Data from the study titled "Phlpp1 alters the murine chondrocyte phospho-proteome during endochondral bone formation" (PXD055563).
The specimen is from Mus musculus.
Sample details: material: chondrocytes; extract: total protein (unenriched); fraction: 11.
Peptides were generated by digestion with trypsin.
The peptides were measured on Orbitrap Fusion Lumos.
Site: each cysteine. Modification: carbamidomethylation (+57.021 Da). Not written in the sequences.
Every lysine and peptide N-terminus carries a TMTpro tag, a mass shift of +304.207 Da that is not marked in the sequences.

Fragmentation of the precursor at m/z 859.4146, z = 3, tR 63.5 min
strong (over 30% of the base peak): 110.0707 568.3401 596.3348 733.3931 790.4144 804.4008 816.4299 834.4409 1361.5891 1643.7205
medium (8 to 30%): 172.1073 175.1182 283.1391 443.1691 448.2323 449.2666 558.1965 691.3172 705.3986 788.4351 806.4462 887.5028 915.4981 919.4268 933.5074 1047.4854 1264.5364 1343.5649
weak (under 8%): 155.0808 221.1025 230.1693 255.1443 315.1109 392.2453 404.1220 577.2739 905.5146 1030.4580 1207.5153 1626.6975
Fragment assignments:
175.12  y(1) +R
448.23  y(3) +CL
577.27  y(4) +E
691.32  y(5) +N
804.40  y(6) +I
919.43  y(7) +D
1047.49  y(8) +Q
1207.52  y(9) +C
1264.54  y(10) +G
1361.59  y(11) +P
1643.72  y(14) +PGQ
392.25  b(1) +S
449.27  b(2) +G
596.33  b(3) +F
733.39  b(4) +H
834.44  b(5) +T
933.51  b(6) +V
1030.46  y(8)-NH3
1626.70  y(14)-NH3
816.43  b(5)-H2O
915.50  b(6)-H2O
568.34  a(3)
705.40  a(4)
806.45  a(5)
905.51  a(6)
155.08  int(PG)
283.14  int(PGQ)
315.11  int(PGC)
404.12  int(CQD)
443.17  int(QPGC)
558.20  int(PGCQD)
110.07  H immonium
Sequences that fit: {"SGFHTVPGQPGCQDINECLR": "99%"}
Modifications: only the fixed ones; Molecular formula: C102[13C]7H171N31[15N]2O35S2; Theoretical neutral mass: 2575.2232 Da; Precursor error: -0.5 ppm; Cleavages seen: 16 of 19; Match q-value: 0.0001; Taxon: Mus musculus; Precursor neutral mass: 2575.222 Da; Order not fixed by the main ion series: P7-Q9, C18-L19